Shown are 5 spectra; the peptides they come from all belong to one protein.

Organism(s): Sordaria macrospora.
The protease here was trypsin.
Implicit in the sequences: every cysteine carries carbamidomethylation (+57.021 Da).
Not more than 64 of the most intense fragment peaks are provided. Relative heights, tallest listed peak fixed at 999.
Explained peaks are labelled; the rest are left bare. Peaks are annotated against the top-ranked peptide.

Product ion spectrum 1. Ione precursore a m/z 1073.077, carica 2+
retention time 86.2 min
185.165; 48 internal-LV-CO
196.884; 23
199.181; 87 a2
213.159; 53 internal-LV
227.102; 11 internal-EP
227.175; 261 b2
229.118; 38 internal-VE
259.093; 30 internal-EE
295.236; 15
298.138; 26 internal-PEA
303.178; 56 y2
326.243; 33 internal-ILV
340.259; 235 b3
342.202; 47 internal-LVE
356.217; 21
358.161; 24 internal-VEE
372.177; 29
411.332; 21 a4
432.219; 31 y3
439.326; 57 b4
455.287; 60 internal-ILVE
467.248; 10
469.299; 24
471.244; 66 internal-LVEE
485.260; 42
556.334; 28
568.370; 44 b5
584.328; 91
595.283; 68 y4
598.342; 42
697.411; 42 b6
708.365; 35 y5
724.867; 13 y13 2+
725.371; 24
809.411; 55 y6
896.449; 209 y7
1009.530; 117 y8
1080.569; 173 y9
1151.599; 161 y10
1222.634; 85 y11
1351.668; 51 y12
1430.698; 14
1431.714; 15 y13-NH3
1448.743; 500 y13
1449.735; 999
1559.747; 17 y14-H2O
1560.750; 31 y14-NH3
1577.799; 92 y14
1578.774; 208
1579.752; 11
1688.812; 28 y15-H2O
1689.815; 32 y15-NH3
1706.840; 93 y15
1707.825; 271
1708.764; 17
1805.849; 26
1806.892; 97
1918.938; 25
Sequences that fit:
1) LILVEEPEAAALSTLYEQR (confidence 99%)

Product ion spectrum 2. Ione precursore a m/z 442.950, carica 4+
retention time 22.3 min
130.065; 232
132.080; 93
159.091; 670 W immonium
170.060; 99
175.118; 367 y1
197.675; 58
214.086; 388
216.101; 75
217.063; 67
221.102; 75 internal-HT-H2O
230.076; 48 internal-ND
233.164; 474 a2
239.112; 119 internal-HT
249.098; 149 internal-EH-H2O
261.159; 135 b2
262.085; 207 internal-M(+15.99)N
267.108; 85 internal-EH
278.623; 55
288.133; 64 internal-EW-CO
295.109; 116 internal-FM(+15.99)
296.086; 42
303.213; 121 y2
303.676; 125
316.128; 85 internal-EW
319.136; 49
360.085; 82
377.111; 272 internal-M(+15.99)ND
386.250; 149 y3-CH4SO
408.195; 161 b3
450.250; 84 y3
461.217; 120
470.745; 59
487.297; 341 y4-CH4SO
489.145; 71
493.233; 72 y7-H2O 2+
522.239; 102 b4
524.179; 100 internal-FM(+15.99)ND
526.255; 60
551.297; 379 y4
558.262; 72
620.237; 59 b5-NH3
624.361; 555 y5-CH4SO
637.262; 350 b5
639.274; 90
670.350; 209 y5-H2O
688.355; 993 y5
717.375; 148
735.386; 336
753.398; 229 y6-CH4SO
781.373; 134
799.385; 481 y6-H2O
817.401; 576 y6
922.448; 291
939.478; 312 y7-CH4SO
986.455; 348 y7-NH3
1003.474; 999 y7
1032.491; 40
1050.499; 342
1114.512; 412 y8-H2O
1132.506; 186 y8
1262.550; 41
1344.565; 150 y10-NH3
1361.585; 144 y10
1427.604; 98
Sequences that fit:
1) LFM(+15.99)NDEWEHTM(+15.99)KR (confidence 99%)

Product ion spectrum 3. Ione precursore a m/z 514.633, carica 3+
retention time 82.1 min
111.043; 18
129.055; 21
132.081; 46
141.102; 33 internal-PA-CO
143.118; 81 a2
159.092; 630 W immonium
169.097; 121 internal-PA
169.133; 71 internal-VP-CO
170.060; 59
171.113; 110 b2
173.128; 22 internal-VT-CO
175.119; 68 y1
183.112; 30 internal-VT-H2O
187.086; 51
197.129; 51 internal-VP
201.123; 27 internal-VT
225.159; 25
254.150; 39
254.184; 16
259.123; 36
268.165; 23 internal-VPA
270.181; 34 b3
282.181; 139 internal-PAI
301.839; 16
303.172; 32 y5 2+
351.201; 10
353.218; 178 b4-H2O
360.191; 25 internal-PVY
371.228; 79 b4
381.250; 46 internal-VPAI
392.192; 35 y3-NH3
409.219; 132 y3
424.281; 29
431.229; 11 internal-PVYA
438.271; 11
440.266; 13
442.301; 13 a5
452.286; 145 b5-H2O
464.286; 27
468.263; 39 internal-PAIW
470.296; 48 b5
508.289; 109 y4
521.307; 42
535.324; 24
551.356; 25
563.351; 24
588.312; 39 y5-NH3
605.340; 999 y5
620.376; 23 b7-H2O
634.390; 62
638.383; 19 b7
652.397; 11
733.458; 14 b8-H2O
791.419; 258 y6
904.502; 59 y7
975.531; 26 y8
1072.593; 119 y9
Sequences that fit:
1) VAVTVPAIWPVYAR (confidence 99%)

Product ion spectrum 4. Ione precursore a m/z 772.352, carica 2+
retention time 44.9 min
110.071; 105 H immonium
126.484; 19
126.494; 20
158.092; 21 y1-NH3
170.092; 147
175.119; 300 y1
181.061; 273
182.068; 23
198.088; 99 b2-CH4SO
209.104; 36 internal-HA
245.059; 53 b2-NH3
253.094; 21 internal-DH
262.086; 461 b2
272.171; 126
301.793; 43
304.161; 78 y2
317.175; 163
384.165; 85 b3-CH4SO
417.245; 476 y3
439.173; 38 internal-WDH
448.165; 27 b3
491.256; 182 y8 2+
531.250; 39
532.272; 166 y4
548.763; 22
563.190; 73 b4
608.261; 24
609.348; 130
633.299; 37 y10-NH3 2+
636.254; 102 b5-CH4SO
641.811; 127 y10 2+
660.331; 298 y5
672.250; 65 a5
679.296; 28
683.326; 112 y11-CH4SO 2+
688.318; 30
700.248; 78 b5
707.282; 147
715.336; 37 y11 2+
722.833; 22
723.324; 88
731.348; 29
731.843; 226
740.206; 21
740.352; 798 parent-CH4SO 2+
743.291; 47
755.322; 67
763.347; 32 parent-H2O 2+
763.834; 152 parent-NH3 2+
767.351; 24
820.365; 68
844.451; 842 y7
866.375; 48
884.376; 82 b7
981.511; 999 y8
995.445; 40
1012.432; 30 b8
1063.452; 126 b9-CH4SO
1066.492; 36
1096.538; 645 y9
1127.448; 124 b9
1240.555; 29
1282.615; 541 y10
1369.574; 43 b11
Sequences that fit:
1) NM(+15.99)WDHALQDIER (confidence 99%)

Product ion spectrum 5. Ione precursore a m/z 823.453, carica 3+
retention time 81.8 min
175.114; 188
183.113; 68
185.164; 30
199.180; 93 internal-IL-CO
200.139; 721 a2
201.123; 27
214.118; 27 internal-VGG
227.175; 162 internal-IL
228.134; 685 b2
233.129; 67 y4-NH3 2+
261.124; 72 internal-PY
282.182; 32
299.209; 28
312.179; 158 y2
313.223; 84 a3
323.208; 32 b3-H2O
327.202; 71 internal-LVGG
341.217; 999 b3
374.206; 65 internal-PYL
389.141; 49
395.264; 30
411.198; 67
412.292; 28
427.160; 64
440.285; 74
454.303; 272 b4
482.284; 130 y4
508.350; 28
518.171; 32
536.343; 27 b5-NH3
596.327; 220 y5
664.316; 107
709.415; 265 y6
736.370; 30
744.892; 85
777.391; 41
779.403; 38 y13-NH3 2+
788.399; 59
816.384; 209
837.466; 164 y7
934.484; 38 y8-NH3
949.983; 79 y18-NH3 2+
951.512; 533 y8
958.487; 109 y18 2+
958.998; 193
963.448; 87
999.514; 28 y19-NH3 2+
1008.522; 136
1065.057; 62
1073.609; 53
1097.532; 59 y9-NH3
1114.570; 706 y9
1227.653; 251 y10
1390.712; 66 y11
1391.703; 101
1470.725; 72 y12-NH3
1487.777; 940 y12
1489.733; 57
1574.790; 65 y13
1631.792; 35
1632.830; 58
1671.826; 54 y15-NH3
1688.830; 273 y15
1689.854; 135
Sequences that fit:
1) NILLVGGLGGSPYLYNQLNGLHR (confidence 99%)

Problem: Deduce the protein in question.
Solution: Actin-like ATPase domain-containing protein (SMACR_05288, A0A8S8ZKZ6).

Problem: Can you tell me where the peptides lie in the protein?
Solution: NMWDHALQDIER (188-199), VAVTVPAIWPVYAR (211-224), LILVEEPEAAALSTLYEQR (247-265), LFMNDEWEHTMKR (343-355), NILLVGGLGGSPYLYNQLNGLHR (427-449).

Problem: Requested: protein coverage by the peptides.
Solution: Covered: 81 of 647 residues = 13%.